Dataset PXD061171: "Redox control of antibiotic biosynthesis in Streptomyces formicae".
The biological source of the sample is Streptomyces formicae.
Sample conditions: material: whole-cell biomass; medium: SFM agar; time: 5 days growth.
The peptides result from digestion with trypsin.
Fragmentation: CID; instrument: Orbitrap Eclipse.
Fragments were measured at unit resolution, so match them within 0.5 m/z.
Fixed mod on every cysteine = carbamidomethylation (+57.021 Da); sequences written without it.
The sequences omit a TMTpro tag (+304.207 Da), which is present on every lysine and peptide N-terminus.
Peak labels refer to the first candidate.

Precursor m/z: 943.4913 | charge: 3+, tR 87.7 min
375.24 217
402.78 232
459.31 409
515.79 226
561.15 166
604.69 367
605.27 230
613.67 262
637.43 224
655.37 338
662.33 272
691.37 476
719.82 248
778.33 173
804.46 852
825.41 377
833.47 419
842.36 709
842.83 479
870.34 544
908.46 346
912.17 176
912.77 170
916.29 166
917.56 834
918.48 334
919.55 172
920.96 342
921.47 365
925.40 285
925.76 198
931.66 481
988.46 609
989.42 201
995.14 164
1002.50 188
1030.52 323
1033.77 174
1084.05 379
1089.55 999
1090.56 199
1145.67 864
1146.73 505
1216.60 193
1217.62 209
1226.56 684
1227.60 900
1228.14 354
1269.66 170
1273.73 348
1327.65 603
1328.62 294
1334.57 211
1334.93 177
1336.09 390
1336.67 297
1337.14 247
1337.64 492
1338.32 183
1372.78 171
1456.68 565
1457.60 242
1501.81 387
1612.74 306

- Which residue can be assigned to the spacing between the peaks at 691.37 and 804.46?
  The peaks are 113.09 apart, matching leucine or isoleucine (L/I) with residue mass 113.08.

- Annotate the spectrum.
    375.24 y_3
  561.15 y_5
  662.33 y_6
  825.41 y_7
  988.46 y_8
  1089.55 y_9
  1226.56 y_10
  1456.68 y_12
  778.33 y_13++
  1612.74 y_14
  842.36 y_15++
  691.37 b_4
  804.46 b_5
  402.78 b_5++
  917.56 b_6
  1030.52 b_7
  515.79 b_7++
  1145.67 b_8
  1216.60 b_9
  1273.73 b_10
  637.43 b_10++
  1372.78 b_11
  1501.81 b_12
  870.34 b_14++
  921.47 b_15++
  1002.50 b_16++
  1084.05 b_17++
  1227.60 b_20++
  719.82 y_12-H2O++
  912.17 b_15-H2O++
  1327.65 y_11 or b_22++
  918.48 b_6 isotope
  989.42 y_8 isotope
  1090.56 y_9 isotope
  1146.73 b_8 isotope
  1457.60 y_12 isotope

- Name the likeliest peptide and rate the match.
  SGELLLLDAGVETHTYYTADVTR
Reliability: almost certain, 99%

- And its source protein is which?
  Xaa-Pro aminopeptidase (KY5_3975, A0A291QC02), residues 297 to 319.